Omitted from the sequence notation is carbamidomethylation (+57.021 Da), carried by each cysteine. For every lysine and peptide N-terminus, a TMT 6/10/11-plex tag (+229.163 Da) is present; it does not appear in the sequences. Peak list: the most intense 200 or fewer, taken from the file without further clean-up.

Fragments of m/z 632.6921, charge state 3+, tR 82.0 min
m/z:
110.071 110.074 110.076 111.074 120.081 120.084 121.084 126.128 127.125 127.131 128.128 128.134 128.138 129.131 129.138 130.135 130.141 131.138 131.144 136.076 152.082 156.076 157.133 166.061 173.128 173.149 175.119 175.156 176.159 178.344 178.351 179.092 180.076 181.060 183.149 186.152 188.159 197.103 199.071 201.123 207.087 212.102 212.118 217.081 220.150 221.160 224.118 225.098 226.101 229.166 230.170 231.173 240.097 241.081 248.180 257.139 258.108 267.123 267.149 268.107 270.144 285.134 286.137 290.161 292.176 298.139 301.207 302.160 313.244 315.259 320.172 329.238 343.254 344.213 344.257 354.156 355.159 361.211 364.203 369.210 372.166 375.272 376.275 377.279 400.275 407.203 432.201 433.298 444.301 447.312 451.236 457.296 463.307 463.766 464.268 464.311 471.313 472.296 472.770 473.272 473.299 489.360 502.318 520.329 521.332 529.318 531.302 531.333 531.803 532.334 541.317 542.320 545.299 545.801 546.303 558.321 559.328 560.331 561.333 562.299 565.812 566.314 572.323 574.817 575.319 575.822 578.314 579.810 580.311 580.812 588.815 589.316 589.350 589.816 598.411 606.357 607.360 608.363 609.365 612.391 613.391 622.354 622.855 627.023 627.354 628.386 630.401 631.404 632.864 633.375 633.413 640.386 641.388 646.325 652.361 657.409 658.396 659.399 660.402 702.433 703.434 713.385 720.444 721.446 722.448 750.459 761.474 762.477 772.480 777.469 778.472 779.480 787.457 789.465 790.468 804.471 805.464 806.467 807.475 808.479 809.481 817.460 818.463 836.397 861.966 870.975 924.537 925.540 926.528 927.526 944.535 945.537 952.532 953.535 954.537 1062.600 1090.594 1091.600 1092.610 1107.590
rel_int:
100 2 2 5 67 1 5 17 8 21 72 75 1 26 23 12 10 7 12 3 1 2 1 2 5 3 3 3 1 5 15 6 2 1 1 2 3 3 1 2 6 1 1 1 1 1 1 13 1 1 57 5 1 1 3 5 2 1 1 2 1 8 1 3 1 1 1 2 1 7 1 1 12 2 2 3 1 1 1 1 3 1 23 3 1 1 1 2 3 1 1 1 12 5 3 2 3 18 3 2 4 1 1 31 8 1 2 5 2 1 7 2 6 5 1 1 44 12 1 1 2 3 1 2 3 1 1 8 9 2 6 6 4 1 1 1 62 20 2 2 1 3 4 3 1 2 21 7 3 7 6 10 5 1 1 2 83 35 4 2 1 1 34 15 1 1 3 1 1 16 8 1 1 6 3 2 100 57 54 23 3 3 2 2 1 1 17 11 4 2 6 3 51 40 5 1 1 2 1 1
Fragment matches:
376.275	y1 +K
463.307	y2 +S
520.329	y3 +G
607.360	y4 +S
720.444	y5 +L
944.535	y7 +HS
472.770	y7++
1091.600	y8 +F
343.254	b1 +L
472.296	b2 +E
559.328	b3 +S
658.396	b4 +V
805.464	b5 +F
952.532	b6 +F
545.299	b7++ +H
588.815	b8++ +S
502.318	y3-H2O
589.350	y4-H2O
702.433	y5-H2O
789.465	y6-H2O
926.528	y7-H2O
463.766	y7-H2O++
541.317	b3-H2O
640.386	b4-H2O
787.457	b5-H2O
579.810	b8-H2O++
315.259	a1
444.301	a2
531.333	a3
630.401	a4
777.469	a5
924.537	a6
173.128	internal SL-CO
197.103	internal HS-CO
199.071	internal ES-H2O
201.123	internal SL
207.087	internal HS-H2O
217.081	internal ES
225.098	internal HS
257.139	internal FH-CO
285.134	internal FH
354.156	internal FHS-H2O
372.166	internal FHS
432.201	internal FFH
110.071	immonium H
120.081	immonium F
230.170	whole tag
126.128	reporter
127.125	reporter
127.131	reporter
128.128	reporter
128.134	reporter
128.138	reporter
129.131	reporter
129.138	reporter
130.135	reporter
130.141	reporter
131.138	reporter
131.144	reporter
111.074	immonium H M+1
121.084	immonium F M+1
226.101	internal HS M+1
231.173	whole tag M+1
286.137	internal FH M+1
344.257	b1 M+1
355.159	internal FHS-H2O M+1
377.279	y1 M+1
464.268	y7-H2O++ M+1
464.311	y2 M+1
473.272	y7++ M+1
473.299	b2 M+1
521.332	y3 M+1
532.334	a3 M+1
542.320	b3-H2O M+1
545.801	b7++ M+1
546.303	b7++ M+2
560.331	b3 M+1
561.333	b3 M+2
580.311	b8-H2O++ M+1
580.812	b8-H2O++ M+2
589.316	b8++ M+1
589.816	b8++ M+2
608.363	y4 M+1
609.365	y4 M+2
631.404	a4 M+1
641.388	b4-H2O M+1
659.399	b4 M+1
660.402	b4 M+2
703.434	y5-H2O M+1
721.446	y5 M+1
722.448	y5 M+2
778.472	a5 M+1
779.480	a5 M+2
790.468	y6-H2O M+1
806.467	b5 M+1
807.475	b5 M+2
808.479	b5 M+3
925.540	a6 M+1
927.526	y7-H2O M+1
945.537	y7 M+1
953.535	b6 M+1
954.537	b6 M+2
1092.610	y8 M+1
Top candidate: LESVFFHSLSGSK, probability 0.99
Modifications: only the fixed ones
Calculated mass: 1895.0558 Da
Bonds covered: 12 of 12
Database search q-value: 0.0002
From protein: Serum response factor-binding protein 1 (SRFBP1, Q8NEF9)
Protein's organism: Homo sapiens

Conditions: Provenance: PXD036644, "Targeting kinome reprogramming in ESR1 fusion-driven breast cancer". Species in the dataset: Homo sapiens and Mus musculus. Experimental condition: material: patient-derived xenograft tumor; clinical group: ER-positive breast cancer; fraction: 05. Protease used: trypsin. The spectra come from LTQ Orbitrap, and fragmentation was by HCD.